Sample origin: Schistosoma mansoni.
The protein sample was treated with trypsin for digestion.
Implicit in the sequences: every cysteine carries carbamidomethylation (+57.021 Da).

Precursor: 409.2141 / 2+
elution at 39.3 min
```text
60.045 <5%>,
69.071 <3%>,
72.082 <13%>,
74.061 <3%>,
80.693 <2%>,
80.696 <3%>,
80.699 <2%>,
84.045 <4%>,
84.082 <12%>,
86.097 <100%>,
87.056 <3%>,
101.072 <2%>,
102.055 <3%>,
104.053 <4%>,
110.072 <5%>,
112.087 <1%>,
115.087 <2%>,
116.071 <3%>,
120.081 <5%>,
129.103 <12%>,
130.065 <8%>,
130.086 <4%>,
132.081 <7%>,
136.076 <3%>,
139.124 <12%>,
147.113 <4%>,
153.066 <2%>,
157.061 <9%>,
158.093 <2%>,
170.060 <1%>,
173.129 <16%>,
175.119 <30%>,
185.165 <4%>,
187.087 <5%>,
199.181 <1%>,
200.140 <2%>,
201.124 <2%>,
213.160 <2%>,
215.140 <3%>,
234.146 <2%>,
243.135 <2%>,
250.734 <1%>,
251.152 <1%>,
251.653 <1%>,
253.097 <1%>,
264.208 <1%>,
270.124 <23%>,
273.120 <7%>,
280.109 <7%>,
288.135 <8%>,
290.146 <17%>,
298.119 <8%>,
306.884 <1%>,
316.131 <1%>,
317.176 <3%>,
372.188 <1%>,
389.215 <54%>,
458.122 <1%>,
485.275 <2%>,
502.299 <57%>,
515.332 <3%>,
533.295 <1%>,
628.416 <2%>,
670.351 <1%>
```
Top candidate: WEIGQGK (prob. 0.55)
Measured neutral mass: 816.414 Da
What each peak is: 86.097 = immonium L/I; 502.299 = y5; 389.215 = y4; 84.082 = immonium K-NH3; 129.103 = y1-H2O; 288.135 = a2; 298.119 = b2-H2O; 84.045 = immonium E-H2O; 130.086 = y1-NH3; 147.113 = y1; 215.140 = EI-CO internal; 102.055 = immonium E; 485.275 = y5-NH3; 101.072 = immonium Q; 243.135 = EI internal; 372.188 = y4-NH3; 251.653 = y5++; 316.131 = b2